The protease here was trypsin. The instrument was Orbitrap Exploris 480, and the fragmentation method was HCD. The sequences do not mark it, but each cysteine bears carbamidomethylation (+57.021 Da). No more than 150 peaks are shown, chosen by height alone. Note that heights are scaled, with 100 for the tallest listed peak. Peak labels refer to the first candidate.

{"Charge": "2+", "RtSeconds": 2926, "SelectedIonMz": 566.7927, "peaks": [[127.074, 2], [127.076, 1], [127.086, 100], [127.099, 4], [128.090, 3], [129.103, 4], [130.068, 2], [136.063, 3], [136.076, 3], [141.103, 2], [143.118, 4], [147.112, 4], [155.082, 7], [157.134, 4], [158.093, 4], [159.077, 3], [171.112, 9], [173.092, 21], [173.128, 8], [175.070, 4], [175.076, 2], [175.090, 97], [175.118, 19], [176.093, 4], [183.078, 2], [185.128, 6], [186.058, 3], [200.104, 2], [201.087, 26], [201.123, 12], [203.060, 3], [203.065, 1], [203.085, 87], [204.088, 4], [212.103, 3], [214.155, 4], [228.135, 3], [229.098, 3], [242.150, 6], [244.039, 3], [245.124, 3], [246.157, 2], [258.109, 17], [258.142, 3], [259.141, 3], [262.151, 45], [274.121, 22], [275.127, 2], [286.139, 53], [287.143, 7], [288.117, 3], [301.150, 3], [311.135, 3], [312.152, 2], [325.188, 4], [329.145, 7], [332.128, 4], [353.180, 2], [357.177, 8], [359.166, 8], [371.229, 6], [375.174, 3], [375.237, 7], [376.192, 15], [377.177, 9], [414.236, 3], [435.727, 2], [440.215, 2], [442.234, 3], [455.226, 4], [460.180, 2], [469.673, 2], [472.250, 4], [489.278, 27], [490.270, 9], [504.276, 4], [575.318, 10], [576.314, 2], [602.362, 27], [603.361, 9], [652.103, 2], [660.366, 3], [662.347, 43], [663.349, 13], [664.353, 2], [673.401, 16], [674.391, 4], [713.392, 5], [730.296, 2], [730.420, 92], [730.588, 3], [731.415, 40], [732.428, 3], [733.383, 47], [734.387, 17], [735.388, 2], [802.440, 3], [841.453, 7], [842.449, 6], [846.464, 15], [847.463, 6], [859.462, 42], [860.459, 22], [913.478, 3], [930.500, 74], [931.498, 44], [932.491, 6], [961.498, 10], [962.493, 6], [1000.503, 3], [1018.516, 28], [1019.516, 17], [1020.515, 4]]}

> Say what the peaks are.
int(AL-CO) = 157.134, y1-NH3 = 158.093, int(AE-CO) = 173.092, a2 = 175.090, y1 = 175.118, a2 iso1 = 176.093, int(AE-H2O) = 183.078, int(AL) = 185.128, int(AE) = 201.087, b2 = 203.085, b2 iso1 = 204.088, int(LN) = 228.135, int(GAL) = 242.150, y2-NH3 = 245.124, int(AEG) = 258.109, y2 = 262.151, b3 = 274.121, b3 iso1 = 275.127, int(AEGA) = 329.145, int(MAE) = 332.128, y3-NH3 = 359.166, y3 = 376.192, y4-NH3 = 472.250, y4 = 489.278, y5 = 602.362, y5 iso1 = 603.361, y6 = 673.401, y7-NH3 = 713.392, y7 = 730.420, y8-H2O = 841.453, y8 = 859.462, y8 iso1 = 860.459, y9-NH3 = 913.478, y9 = 930.500, y9 iso1 = 931.498

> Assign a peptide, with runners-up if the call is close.
AMAEGALLNSR (prob. 99%)
Apparently also in the isolation window: IGDLASAEVTR (2+), giving b2 = 171.112, b3 = 286.139, y3 = 375.237, y4 = 504.276, y5 = 575.318, y6 = 662.347, y7 = 733.383, y8 = 846.464, y9 = 961.498, y10 = 1018.516